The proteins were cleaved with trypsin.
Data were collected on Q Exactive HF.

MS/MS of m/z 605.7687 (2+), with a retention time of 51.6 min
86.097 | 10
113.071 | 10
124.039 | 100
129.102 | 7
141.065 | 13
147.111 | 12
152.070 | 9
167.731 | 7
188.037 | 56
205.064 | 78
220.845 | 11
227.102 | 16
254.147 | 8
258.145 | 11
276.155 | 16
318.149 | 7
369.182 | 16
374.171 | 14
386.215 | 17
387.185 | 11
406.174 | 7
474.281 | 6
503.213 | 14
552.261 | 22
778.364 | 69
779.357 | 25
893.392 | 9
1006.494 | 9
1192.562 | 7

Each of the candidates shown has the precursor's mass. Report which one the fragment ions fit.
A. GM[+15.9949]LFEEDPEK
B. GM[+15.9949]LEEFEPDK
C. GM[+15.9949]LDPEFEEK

C.

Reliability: 99%
Fragment annotation: Imm-L/I at 86.097, y1-H2O at 129.102, b2-CH4SO at 141.065, y1 at 147.111, b2 at 205.064, int(PE) at 227.102, y2-H2O at 258.145, y2 at 276.155, b3 at 318.149, int(PEF) at 374.171, y3-H2O at 387.185, int(PEFE) at 503.213, y4 at 552.261, y6 at 778.364, y7 at 893.392